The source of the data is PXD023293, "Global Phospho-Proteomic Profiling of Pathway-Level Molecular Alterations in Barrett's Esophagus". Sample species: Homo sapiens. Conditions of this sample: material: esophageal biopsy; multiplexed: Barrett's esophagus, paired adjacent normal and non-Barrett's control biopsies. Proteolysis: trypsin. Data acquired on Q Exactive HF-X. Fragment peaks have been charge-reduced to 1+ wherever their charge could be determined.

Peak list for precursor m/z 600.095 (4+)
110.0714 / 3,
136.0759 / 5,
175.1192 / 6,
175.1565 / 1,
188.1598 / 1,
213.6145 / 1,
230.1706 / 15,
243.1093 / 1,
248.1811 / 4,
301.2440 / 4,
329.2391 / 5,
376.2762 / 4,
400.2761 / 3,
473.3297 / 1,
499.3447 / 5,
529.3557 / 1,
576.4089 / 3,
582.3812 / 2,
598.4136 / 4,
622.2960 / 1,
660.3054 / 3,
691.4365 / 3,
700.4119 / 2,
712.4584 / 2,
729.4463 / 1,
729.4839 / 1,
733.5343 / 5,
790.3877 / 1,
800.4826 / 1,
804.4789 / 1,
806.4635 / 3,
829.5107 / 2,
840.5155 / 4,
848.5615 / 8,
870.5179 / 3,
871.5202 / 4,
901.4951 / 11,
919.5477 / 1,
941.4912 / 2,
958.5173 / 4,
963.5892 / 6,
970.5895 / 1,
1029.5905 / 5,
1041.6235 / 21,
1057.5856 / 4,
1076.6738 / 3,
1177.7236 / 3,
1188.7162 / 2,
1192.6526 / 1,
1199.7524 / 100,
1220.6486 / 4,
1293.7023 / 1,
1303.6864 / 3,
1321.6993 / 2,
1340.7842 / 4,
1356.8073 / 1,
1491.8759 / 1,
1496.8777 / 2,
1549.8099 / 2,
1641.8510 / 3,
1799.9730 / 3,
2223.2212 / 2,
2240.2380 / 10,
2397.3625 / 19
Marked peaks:
imm(Y) 136.0759
tag ion 230.1706
y1 376.2762
b4 729.4463
y2 733.5343
y3 848.5615
b6 901.4951
b7-NH3 941.4912
b7 958.5173
y4 963.5892
a8 1029.5905
b8 1057.5856
y5 1076.6738
y6 1177.7236
a9 1192.6526
b9 1220.6486
a10 1293.7023
b10-H2O 1303.6864
b10 1321.6993
y7 1340.7842
y9 1496.8777
b12 1549.8099
precursor 2397.3625
Proposed peptide: [TMT6plex]-LRTEGDGVYTLN[Deamidated]DK[TMT6plex]K[TMT6plex]
Match probability: 99%
Modified residues: a TMT 6/10/11-plex tag on the N-terminus, deamidation on N12, a TMT 6/10/11-plex tag on K14 and a TMT 6/10/11-plex tag on K15; Intensity explained: 34%; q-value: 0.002; Measured neutral mass: 2396.351 Da; Residues the ladder does not order: L1-E4, G5-D6